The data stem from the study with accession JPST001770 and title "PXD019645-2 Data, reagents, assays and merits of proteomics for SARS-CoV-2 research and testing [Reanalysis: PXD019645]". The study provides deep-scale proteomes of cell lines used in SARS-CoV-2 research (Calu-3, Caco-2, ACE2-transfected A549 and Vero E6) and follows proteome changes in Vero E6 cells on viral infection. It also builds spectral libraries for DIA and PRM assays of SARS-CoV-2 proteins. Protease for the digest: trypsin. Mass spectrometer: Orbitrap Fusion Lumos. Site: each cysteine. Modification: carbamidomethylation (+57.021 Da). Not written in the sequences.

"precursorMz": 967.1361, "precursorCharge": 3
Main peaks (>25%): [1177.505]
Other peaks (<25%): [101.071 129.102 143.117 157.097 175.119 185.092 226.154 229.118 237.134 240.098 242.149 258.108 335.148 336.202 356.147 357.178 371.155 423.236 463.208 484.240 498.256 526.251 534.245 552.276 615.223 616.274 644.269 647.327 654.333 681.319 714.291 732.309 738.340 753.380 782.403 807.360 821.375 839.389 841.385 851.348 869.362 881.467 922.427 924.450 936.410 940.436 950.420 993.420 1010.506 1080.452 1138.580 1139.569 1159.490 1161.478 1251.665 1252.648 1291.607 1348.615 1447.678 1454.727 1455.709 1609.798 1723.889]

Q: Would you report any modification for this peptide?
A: No, nothing to report.

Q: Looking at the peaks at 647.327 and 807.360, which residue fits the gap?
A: The residue matching the gap of 160.033 is cysteine (C) with carbamidomethylation, residue mass 160.031.

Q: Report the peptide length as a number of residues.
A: Length: 26 residues.

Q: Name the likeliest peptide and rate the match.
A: KPEEGLQVEQLSDVGIPSGECLAQCR
Certainty: confident, 99%
Close rivals: none found

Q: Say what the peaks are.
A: 101.071 Q immonium, 129.102 int(VG-CO), 157.097 int(VG), 175.119 y1, 185.092 int(PS), 226.154 b2, 229.118 int(VE), 240.098 int(EQ-H2O), 242.149 int(LQ), 258.108 int(EQ), 335.148 y2, 356.147 int(PEE), 357.178 int(QVE), 371.155 int(PSGE), 463.208 y3, 484.240 b4, 526.251 int(PEEGL), 534.245 y4, 644.269 int(PSGECL), 647.327 y5, 654.333 b6, 782.403 b7, 807.360 y6, 881.467 b8, 936.410 y7, 993.420 y8, 1010.506 b9, 1080.452 y9, 1138.580 b10, 1159.490 y10-H2O, 1177.505 y10, 1251.665 b11, 1609.798 b15

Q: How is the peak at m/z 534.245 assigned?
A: m/z 534.245 is labelled y4, which refers to the last 4 residues (AQCR), charge 1+.

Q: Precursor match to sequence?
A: The mass error is +0.5 ppm, as the calculated m/z is 967.1357.

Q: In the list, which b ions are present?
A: b2, b4, b6, b7, b8, b9, b10, b11 and b15.

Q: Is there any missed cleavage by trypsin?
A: It has none.